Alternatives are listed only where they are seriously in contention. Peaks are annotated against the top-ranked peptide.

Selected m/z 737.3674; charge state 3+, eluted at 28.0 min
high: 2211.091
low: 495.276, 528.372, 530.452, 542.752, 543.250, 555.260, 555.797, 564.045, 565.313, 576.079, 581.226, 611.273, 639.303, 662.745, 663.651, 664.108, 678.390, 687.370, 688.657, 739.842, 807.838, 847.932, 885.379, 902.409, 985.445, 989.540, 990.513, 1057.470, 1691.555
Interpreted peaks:
565.313 y5
678.390 y6 +L
989.540 y9 +PVD
495.276 y9^2
885.379 b8
542.752 b10^2 +QA
611.273 b11^2 +H
543.250 b10^2 iso1
Candidate: MNDRPAAEQAHPVDLYVGAR (confidence 0.90)
Formula: C94H148N30O30S; Calculated mass: 2209.0698 Da; Mass error: +4.8 ppm; Protein match: Xre-family transcriptional regulator (CCNA_02415, A0A0H3C9Q5); Protein positions: 1-20; Residues whose order the peaks leave open: M1-E8, Q9-A10, P12-D14, Y16-R20

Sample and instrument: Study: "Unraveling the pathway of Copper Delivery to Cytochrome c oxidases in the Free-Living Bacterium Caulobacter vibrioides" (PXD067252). Organism(s): Caulobacter vibrioides NA1000. Experimental condition: strain: NA1000; material: whole cells. Protein cleavage by trypsin. Run on timsTOF Pro.